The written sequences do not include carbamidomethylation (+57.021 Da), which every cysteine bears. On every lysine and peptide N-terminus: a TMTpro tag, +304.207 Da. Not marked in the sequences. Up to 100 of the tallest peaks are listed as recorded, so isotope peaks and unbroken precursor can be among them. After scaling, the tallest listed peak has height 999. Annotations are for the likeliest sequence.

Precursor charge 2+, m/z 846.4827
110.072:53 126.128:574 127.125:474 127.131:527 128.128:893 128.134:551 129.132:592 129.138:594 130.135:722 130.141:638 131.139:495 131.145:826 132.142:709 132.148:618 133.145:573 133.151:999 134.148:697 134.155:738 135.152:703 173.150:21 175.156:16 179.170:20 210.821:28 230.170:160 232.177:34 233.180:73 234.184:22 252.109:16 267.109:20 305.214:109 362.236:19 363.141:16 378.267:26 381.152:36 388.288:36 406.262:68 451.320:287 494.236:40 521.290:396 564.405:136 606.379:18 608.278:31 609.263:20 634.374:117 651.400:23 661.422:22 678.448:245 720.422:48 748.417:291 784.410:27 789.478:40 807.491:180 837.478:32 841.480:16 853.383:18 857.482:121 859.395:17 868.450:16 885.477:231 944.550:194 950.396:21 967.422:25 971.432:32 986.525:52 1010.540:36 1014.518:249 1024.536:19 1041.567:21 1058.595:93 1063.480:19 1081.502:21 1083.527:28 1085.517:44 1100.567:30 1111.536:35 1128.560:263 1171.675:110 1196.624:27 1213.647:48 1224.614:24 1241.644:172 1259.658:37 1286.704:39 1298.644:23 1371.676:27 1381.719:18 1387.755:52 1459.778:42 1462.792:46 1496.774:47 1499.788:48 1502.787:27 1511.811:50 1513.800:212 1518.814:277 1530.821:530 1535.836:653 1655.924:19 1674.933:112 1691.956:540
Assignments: y1 = 451.320 | y2 = 564.405 | y3 = 678.448 | y4 = 807.491 | y5 = 944.550 | y6 = 1058.595 | y7 = 1171.675 | y8 = 1286.704 | b1 = 406.262 | b2 = 521.290 | b3 = 634.374 | b4 = 748.417 | b5 = 885.477 | b6 = 1014.518 | b7 = 1128.560 | b8 = 1241.644 | y3-NH3 = 661.422 | y4-H2O = 789.478 | y6-NH3 = 1041.567 | b5-NH3 = 868.450 | b7-NH3 = 1111.536 | b8-NH3 = 1224.614 | a1 = 378.267 | a3 = 606.379 | a4 = 720.422 | a5 = 857.482 | a6 = 986.525 | a7 = 1100.567 | a8 = 1213.647 | prec-H2O 2+ = 837.478 | prec = 1691.956 | int NH = 252.109 | int HE = 267.109 | int NHE-H2O = 363.141 | int NHE = 381.152 | int LNHE = 494.236 | H immonium = 110.072 | whole tag = 305.214 | tag reporter = 126.128 | tag reporter = 127.125 | tag reporter = 127.131 | tag reporter = 128.128 | tag reporter = 128.134 | tag reporter = 129.132 | tag reporter = 129.138 | tag reporter = 130.135 | tag reporter = 130.141 | tag reporter = 131.139 | tag reporter = 131.145 | tag reporter = 132.142 | tag reporter = 132.148 | tag reporter = 133.145 | tag reporter = 133.151 | tag reporter = 134.148 | tag reporter = 134.155 | tag reporter = 135.152
Hits:
* TDLNHENLK | confident, 99%
PTMs: only the fixed ones
Formula: C61[13C]14H124N16[15N]4O23
Calculated monoisotopic mass: 1690.9499 Da
Mass error: +0.5 ppm
Share of listed intensity explained: 84%
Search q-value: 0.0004
Protein: Creatine kinase M-type (CKM, P06732)

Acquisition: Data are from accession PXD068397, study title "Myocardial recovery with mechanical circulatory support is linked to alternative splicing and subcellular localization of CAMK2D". The sample material stems from Homo sapiens. Proteolytic enzyme: trypsin. Acquisition instrument: Q Exactive HF-X. Charge deconvolution was applied to those fragments whose charge was readable.